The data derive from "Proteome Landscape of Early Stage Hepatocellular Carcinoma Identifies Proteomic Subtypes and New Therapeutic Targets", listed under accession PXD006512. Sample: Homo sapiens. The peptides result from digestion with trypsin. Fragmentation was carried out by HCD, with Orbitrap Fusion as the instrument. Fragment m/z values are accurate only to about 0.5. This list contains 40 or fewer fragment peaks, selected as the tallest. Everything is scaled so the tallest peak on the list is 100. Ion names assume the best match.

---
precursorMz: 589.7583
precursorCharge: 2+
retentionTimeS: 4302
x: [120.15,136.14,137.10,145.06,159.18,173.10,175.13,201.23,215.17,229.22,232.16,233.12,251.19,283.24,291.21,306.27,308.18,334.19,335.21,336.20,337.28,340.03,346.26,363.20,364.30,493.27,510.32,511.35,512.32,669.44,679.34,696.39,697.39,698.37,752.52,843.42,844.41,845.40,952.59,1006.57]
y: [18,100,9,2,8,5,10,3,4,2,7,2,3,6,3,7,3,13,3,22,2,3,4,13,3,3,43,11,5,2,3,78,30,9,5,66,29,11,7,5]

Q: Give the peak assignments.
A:
175.13 → y1+ +R
232.16 → y2+ +G
363.20 → y3+ +M
510.32 → y4+ +F
696.39 → y5+ +W
843.42 → y6+ +F
1006.57 → y7+ +Y
173.10 → b2+ +DG
336.20 → b3+ +Y
669.44 → b5+ +FW
215.17 → y2-NH3+
346.26 → y3-NH3+
493.27 → y4-NH3+
679.34 → y5-NH3+
145.06 → a2+
308.18 → a3+
120.15 → imm(F)
136.14 → imm(Y)
159.18 → imm(W)
364.30 → y3+ isotope
511.35 → y4+ isotope
697.39 → y5+ isotope
844.41 → y6+ isotope

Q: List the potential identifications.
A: DGYFWFMGR
How sure: 99%

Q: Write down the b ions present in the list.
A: b2, b3 and b5.